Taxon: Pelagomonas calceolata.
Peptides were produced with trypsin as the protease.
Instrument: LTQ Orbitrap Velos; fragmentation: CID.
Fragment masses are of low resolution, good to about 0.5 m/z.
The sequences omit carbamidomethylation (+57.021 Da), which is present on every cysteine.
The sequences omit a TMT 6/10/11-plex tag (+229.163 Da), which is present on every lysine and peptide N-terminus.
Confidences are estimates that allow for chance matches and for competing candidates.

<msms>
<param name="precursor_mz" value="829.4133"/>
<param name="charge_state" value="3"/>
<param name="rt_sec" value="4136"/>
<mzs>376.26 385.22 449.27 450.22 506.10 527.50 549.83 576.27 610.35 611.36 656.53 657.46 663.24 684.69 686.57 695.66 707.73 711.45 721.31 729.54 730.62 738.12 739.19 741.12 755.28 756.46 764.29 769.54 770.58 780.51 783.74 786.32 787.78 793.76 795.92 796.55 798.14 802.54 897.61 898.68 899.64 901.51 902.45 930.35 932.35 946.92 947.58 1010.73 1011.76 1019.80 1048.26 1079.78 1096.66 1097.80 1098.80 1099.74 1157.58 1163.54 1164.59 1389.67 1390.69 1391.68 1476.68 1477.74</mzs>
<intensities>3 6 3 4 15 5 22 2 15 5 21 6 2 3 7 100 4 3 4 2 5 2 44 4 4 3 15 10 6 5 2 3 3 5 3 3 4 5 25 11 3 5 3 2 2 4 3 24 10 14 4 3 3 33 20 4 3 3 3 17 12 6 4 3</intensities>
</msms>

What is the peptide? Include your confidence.
ALLELQLSPEDM[Oxidation]YQCFQR
Estimated probability: 99%

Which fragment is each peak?
610.35 (y4), 901.51 (y6), 1163.54 (y8), 1389.67 (y10), 695.66 (y10 2+), 1476.68 (y11), 739.19 (y11 2+), 527.50 (b3), 656.53 (b4), 769.54 (b5), 897.61 (b6), 1010.73 (b7), 506.10 (b7 2+), 1097.80 (b8), 1079.78 (b8-H2O), 611.36 (y4 isotope), 657.46 (b4 isotope), 770.58 (b5 isotope), 898.68 (b6 isotope), 902.45 (y6 isotope), 1011.76 (b7 isotope), 1098.80 (b8 isotope), 1390.69 (y10 isotope), 1477.74 (y11 isotope)

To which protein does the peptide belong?
Tr-type G domain-containing protein (PECAL_5P09360, A0A8J2X5M9), residues 193 to 210.

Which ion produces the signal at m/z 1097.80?
For m/z 1097.80, the assignment is b8: the first 8 residues (ALLELQLS), charge 1+.